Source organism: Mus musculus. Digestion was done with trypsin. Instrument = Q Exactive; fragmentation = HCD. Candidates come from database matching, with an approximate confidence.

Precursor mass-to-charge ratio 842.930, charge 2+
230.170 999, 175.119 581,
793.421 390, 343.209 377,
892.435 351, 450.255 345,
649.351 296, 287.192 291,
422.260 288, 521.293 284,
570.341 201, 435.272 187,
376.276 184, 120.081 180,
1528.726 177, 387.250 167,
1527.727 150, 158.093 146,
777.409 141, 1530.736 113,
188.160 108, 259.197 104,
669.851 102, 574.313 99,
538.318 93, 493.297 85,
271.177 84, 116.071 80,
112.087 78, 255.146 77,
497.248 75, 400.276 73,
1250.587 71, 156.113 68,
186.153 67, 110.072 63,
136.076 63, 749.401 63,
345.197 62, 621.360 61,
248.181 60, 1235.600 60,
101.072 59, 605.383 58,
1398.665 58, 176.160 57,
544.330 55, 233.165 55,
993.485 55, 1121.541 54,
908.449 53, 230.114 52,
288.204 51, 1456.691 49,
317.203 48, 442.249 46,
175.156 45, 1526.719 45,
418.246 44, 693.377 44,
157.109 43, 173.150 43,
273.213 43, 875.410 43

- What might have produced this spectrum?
  [TMT6plex]-GYAQQDTQEFLR
P(correct): 99%
Close rivals: nothing close

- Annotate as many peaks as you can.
  immonium Q (101.072); immonium R-NH3 (112.087); immonium F (120.081); immonium Y (136.076); y1-H2O (157.109); y1-NH3 (158.093); y1 (175.119); internal TQ (230.114); whole tag (230.170); a1 (259.197); y2-NH3 (271.177); b1 (287.192); y2 (288.204); y3-NH3 (418.246); a2 (422.260); y3 (435.272); b2 (450.255); a3 (493.297); b3 (521.293); a4 (621.360); b4 (649.351); b5 (777.409); y6 (793.421); b6-NH3 (875.410); b6 (892.435); y7 (908.449); b7 (993.485); b8 (1121.541); y10 (1235.600); b9 (1250.587); y11 (1398.665)

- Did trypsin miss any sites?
  Missed sites: 0.